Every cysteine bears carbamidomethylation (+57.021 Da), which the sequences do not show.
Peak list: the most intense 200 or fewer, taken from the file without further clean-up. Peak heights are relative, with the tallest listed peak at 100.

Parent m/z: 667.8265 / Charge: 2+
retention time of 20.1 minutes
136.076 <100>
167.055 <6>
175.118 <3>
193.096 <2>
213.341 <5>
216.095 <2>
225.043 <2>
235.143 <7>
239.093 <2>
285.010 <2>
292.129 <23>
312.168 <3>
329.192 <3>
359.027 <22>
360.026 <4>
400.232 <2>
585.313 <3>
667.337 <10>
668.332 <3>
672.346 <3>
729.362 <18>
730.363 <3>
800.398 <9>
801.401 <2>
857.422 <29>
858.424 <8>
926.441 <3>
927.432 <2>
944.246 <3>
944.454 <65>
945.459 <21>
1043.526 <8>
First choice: AGYVSGTGGANAGPR
Chance of being right: 0.99
Theoretical neutral mass: 1333.6375 Da
Explained intensity: 75%
Backbone bonds with an ion: 8 of 14
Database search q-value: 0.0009
Protein: Chromosome partitioning protein ParA (SAMN04488557_3241, A0A1I7NSE4)
Residues: 2-16
Measured neutral mass: 1333.638 Da
Order taken from the database: A1-Y3, T7-G9, A10-N11, G13-P14
Ions assigned: y1 175.12, y3 329.19, y4 400.23, y6 585.31, y9 800.40, y10 857.42, y11 944.45, y12 1043.53, b3 292.13, y3-NH3 312.17, y11-H2O 926.44, y11-NH3 927.43, Y immonium 136.08, y9 iso1 801.40, y10 iso1 858.42, y11 iso1 945.46

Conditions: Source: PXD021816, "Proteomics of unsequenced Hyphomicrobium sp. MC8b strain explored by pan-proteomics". The sample was prepared from Hyphomicrobium sp. MC8b. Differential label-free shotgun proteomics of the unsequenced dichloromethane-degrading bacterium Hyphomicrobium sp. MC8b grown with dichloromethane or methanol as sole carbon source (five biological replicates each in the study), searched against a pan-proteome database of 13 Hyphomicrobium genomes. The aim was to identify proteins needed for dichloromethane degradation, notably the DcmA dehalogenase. Sample details: strain: MC8b; material: cells; medium: mineral minimal medium; time: exponential phase; genome: PRJEB40967. Digest: trypsin. Spectra were acquired on Q Exactive HF.